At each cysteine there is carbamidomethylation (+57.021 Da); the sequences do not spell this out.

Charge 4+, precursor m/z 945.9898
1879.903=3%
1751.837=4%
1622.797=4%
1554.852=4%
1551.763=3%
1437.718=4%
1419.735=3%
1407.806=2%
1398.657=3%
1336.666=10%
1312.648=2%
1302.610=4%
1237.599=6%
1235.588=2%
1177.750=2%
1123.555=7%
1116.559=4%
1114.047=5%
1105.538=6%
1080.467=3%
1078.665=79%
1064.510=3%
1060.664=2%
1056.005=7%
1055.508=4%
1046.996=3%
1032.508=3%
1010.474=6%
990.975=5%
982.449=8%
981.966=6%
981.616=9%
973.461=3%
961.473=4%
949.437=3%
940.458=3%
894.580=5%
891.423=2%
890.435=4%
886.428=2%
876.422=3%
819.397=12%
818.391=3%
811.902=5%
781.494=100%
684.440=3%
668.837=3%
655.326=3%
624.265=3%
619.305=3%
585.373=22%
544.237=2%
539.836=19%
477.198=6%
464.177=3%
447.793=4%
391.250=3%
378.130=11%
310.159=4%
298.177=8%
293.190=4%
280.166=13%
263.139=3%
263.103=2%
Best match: YDGQPVHNVLNVTNAEQTFVFDDVPSLPVPSLLR
Assignment confidence: 99%
Competing matches: nothing close
Mods: none | Monoisotopic mass: 3779.9159 Da | Precursor error: +3.8 ppm | Intensity explained: 82% | Cleavages seen: 20 of 33 | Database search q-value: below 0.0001 | Source protein: Aminopeptidase N (pepN, A0A6L9JHA6) | Taxon: Photorhabdus laumondii | Observed mass: 3779.930 Da | Order taken from the database: Y1-Q4, P5-V9, F21-D23, P30-R34
What each peak is:
1879.903=3% b_17+
1751.837=4% b_16+
1622.797=4% b_15+
1554.852=4% y_14+
1551.763=3% b_14+
1437.718=4% b_13+
1419.735=3% ?
1407.806=2% ?
1398.657=3% ?
1336.666=10% b_12+
1312.648=2% ?
1302.610=4% b_23++
1237.599=6% b_11+
1235.588=2% ?
1177.750=2% ?
1123.555=7% b_10+
1116.559=4% ?
1114.047=5% b_20++
1105.538=6% b_10-H2O+
1080.467=3% ?
1078.665=79% y_10+
1064.510=3% b_19++
1060.664=2% ?
1056.005=7% b_19-NH3++
1055.508=4% b_19-H2O++
1046.996=3% ?
1032.508=3% ?
1010.474=6% b_9+
990.975=5% b_18++
982.449=8% ?
981.966=6% b_18-H2O++
981.616=9% y_9+
973.461=3% ?
961.473=4% ?
949.437=3% ?
940.458=3% b_17++
894.580=5% y_8+
891.423=2% ?
890.435=4% ?
886.428=2% ?
876.422=3% b_16++
819.397=12% ?
818.391=3% ?
811.902=5% b_15++
781.494=100% y_7+
684.440=3% y_6+
668.837=3% b_12++
655.326=3% ?
624.265=3% ?
619.305=3% b_11++
585.373=22% y_5+
544.237=2% ?
539.836=19% y_10++
477.198=6% internal VFDD
464.177=3% b_4+
447.793=4% y_8++
391.250=3% y_7++
378.130=11% internal FDD
310.159=4% ?
298.177=8% internal PSL
293.190=4% y_5++
280.166=13% internal PSL-H2O
263.139=3% ?
263.103=2% internal FD
Probable co-eluting peptide: GNPTVEAEVHLEGGFVGLAAAPSGASTGSR (3+), giving 819.397 -> y_9+; 890.435 -> y_10+; 961.473 -> y_11+; 1032.508 -> y_12+

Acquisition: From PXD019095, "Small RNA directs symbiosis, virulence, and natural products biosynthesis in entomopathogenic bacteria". Sample origin: Photorhabdus laumondii. The protease used was trypsin. The mass spectrometer was Q Exactive.